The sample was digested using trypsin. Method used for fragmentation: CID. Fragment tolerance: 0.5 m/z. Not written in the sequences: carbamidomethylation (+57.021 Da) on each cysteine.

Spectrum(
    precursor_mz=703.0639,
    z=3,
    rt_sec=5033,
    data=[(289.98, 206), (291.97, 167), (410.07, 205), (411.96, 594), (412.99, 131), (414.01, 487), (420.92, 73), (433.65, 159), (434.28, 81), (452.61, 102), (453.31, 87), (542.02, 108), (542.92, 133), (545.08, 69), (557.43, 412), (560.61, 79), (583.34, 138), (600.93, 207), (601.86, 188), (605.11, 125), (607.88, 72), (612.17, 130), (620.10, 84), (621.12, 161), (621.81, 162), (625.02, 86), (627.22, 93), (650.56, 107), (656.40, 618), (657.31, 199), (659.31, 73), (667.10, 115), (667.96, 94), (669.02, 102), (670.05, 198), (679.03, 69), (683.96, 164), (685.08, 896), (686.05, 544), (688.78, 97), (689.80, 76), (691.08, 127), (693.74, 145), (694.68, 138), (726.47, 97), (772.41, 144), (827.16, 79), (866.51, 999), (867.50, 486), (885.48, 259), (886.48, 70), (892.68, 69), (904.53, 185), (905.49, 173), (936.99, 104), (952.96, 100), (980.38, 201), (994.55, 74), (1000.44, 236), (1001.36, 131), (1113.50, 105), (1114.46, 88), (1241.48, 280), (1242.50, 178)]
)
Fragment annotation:
656.40	y6
866.51	y8 +PL
994.55	y9 +Q
936.99	y17²⁺
659.31	b6
772.41	b7 +L
885.48	b8 +L
1000.44	b9 +D
1113.50	b10 +L
557.43	b10²⁺
1241.48	b11 +Q
621.81	b11²⁺
670.05	b12²⁺ +P
726.47	b13²⁺ +L
612.17	y11²⁺ or b11-H2O²⁺
657.31	y6+i
867.50	y8+i
886.48	b8+i
1001.36	b9+i
1114.46	b10+i
1242.50	b11+i
Proposed peptide: YAPPTELLDLQPLPVTALR 90%
Molecular formula: C98H159N23O28; Precursor mass error: -1.2 ppm; Share of listed intensity explained: 41%; Cleavages seen: 9 of 18; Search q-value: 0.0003; Neutral mass: 2106.170 Da; Order taken from the database: Y1-A2, P3-E6, P14-R19